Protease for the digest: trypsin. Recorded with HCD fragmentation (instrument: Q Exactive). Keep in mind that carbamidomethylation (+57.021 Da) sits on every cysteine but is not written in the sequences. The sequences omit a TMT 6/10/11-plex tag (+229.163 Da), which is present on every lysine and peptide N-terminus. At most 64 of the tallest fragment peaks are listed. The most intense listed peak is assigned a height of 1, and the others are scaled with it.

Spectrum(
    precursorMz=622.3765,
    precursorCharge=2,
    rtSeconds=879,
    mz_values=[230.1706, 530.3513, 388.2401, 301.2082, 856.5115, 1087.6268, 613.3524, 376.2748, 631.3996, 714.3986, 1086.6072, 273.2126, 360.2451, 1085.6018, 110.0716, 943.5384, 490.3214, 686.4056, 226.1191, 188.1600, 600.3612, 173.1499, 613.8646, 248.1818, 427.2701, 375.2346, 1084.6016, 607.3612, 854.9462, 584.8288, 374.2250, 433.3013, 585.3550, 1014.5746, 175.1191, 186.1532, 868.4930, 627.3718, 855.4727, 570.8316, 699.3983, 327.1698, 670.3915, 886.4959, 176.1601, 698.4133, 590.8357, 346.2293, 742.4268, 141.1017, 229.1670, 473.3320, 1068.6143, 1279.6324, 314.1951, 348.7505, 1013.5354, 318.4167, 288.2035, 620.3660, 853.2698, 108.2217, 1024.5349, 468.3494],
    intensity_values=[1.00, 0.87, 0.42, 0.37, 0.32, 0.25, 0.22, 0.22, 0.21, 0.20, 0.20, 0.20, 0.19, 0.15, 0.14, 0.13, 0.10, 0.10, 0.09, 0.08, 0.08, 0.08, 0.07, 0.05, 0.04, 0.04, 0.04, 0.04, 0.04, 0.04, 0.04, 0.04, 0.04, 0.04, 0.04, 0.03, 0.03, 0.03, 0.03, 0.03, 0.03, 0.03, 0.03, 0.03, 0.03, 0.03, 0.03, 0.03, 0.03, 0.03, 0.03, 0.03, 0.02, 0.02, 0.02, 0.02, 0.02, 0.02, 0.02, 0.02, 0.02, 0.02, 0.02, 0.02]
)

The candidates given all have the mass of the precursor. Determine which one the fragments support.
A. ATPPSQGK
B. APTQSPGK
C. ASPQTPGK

It's C: ASPQTPGK. Number of matched b and y ions: 4 for A, 7 for B and 10 for C.

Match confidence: confident
Ion assignments: y1 at 376.27, y2 at 433.30, y3 at 530.35, y4 at 631.40, y6 at 856.51, y7 at 943.54, b1 at 301.21, b2 at 388.24, b4 at 613.35, b5 at 714.40, y5-NH3 at 742.43, a1 at 273.21, a2 at 360.25, a4 at 585.36, a5 at 686.41, precursor-NH3²⁺ at 613.86, int PQ at 226.12, int PQT at 327.17, whole tag at 230.17